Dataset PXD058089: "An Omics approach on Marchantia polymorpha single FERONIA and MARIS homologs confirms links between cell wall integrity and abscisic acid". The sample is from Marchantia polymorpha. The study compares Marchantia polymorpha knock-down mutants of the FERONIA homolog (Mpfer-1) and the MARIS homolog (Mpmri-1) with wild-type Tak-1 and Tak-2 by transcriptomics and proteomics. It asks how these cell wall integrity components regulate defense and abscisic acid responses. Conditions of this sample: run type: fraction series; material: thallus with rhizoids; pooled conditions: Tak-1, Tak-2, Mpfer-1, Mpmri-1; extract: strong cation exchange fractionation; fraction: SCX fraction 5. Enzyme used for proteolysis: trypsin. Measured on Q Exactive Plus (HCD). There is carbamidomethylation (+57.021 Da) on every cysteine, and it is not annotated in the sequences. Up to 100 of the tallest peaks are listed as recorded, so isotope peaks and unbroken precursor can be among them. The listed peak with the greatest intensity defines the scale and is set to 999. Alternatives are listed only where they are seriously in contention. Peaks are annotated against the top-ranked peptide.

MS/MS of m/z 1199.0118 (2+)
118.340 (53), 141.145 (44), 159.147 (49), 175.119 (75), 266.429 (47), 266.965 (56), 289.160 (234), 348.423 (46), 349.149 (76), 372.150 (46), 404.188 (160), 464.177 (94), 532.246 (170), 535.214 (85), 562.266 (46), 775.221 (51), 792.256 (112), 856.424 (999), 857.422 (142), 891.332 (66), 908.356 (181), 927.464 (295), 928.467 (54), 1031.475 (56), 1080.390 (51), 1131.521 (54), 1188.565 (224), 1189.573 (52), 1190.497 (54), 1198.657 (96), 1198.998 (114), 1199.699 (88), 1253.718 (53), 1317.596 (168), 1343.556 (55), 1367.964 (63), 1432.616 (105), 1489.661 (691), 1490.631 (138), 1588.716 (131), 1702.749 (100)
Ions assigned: y1+ +R 175.119; y2+ +N 289.160; y3+ +D 404.188; y4+ +Q 532.246; y7+ +PNI 856.424; y8+ +A 927.464; y11+ +GGF 1188.565; y12+ +E 1317.596; y13+ +D 1432.616; y14+ +G 1489.661; y15+ +V 1588.716; y16+ +N 1702.749; b3+ +YGQ 349.149; b4+ +D 464.177; b5+ +A 535.214; b8+ +CNV 908.356; b10+ +GD 1080.390; b7-NH3+ 792.256; b8-NH3+ 891.332; parent-NH3++ 1190.497; GQDA internal 372.150; y7+ 13C 857.422; y8+ 13C 928.467; y11+ 13C 1189.573
Assignment: YGQDACNVGDEGGFAPNIQDNR
Posterior probability: 99%
Runners-up: nothing close
Modified residues: only the fixed ones
Calculated monoisotopic mass: 2396.0088 Da
Error: +0.1 ppm
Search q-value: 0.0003
Protein: phosphopyruvate hydratase (AXG93_2839s1230, A0A176VEL9)
Neutral mass: 2396.009 Da
Order not fixed by the main ion series: Y1-Q3, G12-F14, P16-I18